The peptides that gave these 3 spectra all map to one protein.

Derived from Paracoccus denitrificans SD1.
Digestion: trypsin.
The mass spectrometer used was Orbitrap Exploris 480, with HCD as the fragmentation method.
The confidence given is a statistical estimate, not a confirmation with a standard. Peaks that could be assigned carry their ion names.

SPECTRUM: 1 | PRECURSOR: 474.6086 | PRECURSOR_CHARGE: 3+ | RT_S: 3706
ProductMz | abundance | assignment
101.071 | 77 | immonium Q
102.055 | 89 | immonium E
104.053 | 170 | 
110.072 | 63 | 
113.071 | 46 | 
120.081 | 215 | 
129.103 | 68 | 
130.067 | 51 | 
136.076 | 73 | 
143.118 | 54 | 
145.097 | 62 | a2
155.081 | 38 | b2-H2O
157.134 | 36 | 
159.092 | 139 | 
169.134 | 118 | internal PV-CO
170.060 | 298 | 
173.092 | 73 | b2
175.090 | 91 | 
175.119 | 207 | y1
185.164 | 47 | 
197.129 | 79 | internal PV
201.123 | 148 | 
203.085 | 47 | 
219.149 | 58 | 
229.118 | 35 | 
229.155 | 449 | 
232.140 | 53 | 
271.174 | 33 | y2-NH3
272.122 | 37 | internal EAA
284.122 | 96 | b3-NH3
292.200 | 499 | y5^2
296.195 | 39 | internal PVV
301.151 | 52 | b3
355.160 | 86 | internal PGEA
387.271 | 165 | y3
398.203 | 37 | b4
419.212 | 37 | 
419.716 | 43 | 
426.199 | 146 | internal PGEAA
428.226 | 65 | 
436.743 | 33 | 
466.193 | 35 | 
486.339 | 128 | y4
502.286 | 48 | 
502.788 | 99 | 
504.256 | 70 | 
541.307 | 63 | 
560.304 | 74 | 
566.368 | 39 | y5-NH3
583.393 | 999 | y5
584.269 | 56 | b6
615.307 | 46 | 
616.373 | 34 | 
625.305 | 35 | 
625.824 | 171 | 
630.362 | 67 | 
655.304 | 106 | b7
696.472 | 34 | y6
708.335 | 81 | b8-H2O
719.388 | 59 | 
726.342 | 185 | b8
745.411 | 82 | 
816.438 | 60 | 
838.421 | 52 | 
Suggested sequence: TAQPGEAAIPVVLR
Match confidence: 99%

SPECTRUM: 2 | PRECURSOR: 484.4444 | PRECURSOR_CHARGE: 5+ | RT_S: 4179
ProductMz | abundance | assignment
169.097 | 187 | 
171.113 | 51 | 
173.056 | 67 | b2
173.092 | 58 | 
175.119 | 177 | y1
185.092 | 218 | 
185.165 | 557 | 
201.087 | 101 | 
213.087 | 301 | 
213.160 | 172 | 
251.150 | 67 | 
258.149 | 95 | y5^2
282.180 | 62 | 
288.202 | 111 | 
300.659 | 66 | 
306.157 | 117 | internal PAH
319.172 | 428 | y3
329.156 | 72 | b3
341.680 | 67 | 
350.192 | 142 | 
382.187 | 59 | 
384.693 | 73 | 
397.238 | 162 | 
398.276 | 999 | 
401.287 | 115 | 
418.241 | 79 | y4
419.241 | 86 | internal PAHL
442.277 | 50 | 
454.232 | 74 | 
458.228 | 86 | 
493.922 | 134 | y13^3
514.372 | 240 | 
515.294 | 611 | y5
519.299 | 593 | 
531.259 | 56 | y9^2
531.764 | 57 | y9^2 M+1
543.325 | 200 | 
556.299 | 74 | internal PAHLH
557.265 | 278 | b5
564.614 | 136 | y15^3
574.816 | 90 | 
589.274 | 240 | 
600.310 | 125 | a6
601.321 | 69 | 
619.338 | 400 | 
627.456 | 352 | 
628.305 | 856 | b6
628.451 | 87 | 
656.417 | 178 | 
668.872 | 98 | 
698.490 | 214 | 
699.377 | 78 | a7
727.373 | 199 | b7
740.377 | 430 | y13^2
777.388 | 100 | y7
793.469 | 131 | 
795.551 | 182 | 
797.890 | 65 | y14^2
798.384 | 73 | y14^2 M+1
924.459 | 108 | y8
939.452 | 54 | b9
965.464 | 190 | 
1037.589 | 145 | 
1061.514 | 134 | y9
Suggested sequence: GDRVEAVPDPAHLHFFDPVSGR
Match confidence: 99%

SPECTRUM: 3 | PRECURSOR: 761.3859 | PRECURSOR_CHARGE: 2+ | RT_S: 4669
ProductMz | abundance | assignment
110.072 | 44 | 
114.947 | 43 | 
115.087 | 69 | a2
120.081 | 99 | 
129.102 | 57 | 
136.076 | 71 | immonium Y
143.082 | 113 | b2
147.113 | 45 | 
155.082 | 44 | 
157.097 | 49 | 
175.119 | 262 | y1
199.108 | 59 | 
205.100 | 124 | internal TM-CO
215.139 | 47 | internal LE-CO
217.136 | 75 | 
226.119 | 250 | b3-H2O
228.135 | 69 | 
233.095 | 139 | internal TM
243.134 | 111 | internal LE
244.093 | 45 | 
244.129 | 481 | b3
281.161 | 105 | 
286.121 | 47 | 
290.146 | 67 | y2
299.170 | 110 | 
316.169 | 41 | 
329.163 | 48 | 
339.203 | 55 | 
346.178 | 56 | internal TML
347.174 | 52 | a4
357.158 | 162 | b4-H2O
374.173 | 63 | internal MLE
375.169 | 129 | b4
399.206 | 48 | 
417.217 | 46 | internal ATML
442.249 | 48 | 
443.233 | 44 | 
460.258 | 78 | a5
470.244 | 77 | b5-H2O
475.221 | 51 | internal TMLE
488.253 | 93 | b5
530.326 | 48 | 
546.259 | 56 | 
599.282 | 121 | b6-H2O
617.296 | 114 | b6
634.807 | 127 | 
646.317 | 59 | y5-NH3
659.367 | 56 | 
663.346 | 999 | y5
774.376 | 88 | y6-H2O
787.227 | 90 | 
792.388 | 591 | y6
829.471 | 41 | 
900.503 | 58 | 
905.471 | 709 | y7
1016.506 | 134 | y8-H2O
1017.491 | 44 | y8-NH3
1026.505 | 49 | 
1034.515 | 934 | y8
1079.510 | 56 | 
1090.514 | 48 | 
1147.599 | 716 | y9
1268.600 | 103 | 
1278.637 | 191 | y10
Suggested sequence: AATMLELEPYLDR
Match confidence: 99%

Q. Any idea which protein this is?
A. sn-glycerol-3-phosphate import ATP-binding protein UgpC (ugpC, A1B9Q7).

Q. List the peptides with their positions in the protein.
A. AATMLELEPYLDR (117-129), TAQPGEAAIPVVLR (280-293), GDRVEAVPDPAHLHFFDPVSGR (328-349).

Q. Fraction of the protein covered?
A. 14% of the protein: 49 of 353 residues.